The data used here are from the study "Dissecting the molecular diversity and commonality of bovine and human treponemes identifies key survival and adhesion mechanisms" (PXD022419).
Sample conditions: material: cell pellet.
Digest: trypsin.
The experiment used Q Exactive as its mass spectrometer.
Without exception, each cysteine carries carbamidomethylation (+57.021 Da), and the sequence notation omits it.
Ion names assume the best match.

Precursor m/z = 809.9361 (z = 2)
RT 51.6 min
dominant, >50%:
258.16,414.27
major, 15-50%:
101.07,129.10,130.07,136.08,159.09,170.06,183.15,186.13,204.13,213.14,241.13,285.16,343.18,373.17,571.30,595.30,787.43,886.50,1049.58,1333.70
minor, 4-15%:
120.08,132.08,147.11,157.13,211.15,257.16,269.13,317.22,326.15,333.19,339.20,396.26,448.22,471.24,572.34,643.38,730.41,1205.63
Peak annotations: y1 +K 147.11; y2 +G 204.13; y3 +I 317.22; y4 +P 414.27; y6 +GT 572.34; y7 +A 643.38; y8 +S 730.41; y9 +G 787.43; y10 +V 886.50; y15 1333.70; b3 +WVG 343.18; b5 +AG 471.24; y1-H2O 129.10; y4-H2O 396.26; a2 258.16; int. PI-CO 183.15; int. PI 211.15; int. VGAG 285.16; imm. Y 136.08; imm. W 159.09
Suggested sequence: WVGAGVYVGSAGTPIGK
ID confidence: very high
Also possible: none
Theoretical neutral mass: 1617.8515 Da
Matched intensity: 62%
Protein match: Major surface protein (HMPREF9195_00983, A0AA87NTL4)
Position in protein: 345-361